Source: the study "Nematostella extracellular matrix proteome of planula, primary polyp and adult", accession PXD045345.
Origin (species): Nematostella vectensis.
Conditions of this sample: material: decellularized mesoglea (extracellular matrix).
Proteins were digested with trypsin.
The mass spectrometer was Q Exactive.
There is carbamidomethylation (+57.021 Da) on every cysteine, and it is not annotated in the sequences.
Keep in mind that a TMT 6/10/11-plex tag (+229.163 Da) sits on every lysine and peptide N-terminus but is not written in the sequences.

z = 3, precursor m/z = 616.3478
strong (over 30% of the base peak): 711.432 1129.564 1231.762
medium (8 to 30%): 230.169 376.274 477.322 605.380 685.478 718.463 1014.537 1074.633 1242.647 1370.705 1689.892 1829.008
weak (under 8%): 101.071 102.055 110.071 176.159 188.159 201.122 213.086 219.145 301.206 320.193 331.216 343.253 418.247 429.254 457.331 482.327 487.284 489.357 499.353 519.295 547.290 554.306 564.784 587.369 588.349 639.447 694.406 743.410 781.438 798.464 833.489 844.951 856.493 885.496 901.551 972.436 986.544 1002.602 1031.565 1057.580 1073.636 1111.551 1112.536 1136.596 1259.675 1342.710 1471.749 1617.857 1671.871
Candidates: {"LRPDSSEDLQTK": "99%"}
PTMs: only the fixed ones
Molecular formula: C73[13C]8H137N19[15N]2O27
Monoisotopic mass: 1846.0202 Da
Error: +0.7 ppm
Cleavages seen: 10 of 11
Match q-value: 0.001
Organism: Nematostella vectensis
Measured neutral mass: 1846.022 Da
Cleavage: one end was not made by the enzyme
Explained peaks: 101.071 is imm Q; 102.055 is imm E; 213.086 is int(PD); 230.169 is intact tag; 343.253 is b1+; 376.274 is y1+; 477.322 is y2+; 482.327 is b2-NH3+; 499.353 is b2+; 587.369 is y3-H2O+; 588.349 is y3-NH3+; 605.380 is y3+; 694.406 is b4-NH3+; 711.432 is b4+; 718.463 is y4+; 781.438 is b5-NH3+; 798.464 is b5+; 833.489 is y5+; 885.496 is b6+; 986.544 is a7+; 1014.537 is b7+; 1111.551 is b8-H2O+; 1112.536 is b8-NH3+; 1129.564 is b8+; 1136.596 is y8+; 1242.647 is b9+; 1342.710 is a10+; 1370.705 is b10+; 1471.749 is b11+